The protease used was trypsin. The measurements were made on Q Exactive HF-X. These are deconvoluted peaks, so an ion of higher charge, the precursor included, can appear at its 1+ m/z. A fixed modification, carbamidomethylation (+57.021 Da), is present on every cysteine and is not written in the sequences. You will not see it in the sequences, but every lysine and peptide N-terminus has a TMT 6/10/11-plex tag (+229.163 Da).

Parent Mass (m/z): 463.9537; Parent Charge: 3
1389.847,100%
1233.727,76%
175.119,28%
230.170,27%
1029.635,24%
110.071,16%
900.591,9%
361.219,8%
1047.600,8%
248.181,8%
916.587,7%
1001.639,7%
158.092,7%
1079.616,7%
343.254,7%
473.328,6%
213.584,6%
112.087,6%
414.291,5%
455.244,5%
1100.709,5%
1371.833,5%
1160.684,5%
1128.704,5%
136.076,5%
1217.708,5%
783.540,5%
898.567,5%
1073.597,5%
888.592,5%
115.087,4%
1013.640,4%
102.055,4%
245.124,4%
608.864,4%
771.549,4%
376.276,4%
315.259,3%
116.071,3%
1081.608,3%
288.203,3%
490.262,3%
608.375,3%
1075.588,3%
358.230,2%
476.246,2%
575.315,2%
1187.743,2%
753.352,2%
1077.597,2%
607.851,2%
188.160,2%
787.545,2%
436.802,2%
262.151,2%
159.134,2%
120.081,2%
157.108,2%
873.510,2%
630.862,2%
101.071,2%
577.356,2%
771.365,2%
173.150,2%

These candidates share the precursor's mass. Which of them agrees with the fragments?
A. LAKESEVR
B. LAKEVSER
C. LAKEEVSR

C
Matched b and y ions by option: 8 for A, 8 for B and 12 for C.

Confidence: 0.99
Fragment matches:
  175.119 y1 +R
  262.151 y2 +S
  361.219 y3 +V
  490.262 y4 +E
  1047.600 y7 +AKE
  343.254 b1 +L
  414.291 b2 +A
  771.549 b3 +K
  900.591 b4 +E
  1029.635 b5 +E
  1128.704 b6 +V
  608.375 b7 2+ +S
  157.108 y1-H2O
  158.092 y1-NH3
  245.124 y2-NH3
  315.259 a1
  1001.639 a5
  1100.709 a6
  1389.847 prec
  102.055 imm. E
  112.087 imm. R-NH3
  230.170 tag ion